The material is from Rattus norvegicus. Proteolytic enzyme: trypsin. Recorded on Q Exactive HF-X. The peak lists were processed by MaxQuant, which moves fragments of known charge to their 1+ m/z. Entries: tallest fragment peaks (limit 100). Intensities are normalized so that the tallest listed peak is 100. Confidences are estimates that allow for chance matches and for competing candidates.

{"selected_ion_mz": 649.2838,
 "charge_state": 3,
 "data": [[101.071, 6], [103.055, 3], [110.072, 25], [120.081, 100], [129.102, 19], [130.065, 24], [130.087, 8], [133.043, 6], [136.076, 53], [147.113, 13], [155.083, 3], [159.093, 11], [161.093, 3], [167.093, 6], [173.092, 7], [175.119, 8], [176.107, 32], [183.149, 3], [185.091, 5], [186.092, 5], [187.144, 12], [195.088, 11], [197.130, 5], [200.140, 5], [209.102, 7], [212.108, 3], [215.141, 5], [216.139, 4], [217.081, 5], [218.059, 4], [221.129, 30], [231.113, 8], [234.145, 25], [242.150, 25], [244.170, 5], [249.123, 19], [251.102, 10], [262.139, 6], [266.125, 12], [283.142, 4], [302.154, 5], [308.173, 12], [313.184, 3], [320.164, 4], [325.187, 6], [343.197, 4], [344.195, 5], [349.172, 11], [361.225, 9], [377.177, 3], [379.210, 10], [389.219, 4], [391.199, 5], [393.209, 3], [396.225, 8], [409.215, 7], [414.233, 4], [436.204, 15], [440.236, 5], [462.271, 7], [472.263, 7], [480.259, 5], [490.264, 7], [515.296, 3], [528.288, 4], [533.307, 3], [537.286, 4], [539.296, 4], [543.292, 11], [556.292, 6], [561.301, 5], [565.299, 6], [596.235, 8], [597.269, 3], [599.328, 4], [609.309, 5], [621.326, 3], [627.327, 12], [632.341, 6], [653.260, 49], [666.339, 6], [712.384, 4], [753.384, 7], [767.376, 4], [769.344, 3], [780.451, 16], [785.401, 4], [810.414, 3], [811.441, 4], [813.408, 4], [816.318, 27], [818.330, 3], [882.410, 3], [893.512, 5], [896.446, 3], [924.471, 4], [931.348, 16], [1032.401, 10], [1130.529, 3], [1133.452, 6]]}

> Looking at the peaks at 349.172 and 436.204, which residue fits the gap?
The difference is 87.032, which corresponds to serine (S), residue mass 87.032.

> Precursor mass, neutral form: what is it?
Neutral mass: 1944.830 Da; formula: (m/z − 1.00728) × 3.

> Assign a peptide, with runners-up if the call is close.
{"FTIGHAWTTDYGC[Carbamidomethyl]SDSK": "99%"}

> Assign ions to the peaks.
imm. H 110.072, imm. F 120.081, y1-H2O 129.102, y1-NH3 130.087, imm. C(cam) 133.043, imm. Y 136.076, y1 147.113, imm. W 159.093, int GH-CO 167.093, int TI-CO 187.144, int GH 195.088, int TI-H2O 197.130, int HA 209.102, int TI 215.141, int TD 217.081, int GC[Carbamidomethyl] 218.059, a2 221.129, b2-H2O 231.113, y2 234.145, b2 249.123, int GHA 266.125, int IGH 308.173, b3-H2O 344.195, y3 349.172, int IGHA 379.210, y4 436.204, b5 556.292, y5 596.235, a6 599.328, b6-H2O 609.309, b6 627.327, y6 653.260, b7 813.408, y7 816.318, b8-H2O 896.446, y8 931.348, y9 1032.401, b10 1130.529, y10 1133.452

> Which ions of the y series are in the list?
y1, y2, y3, y4, y5, y6, y7, y8, y9 and y10.

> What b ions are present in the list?
b2, b5, b6, b7 and b10.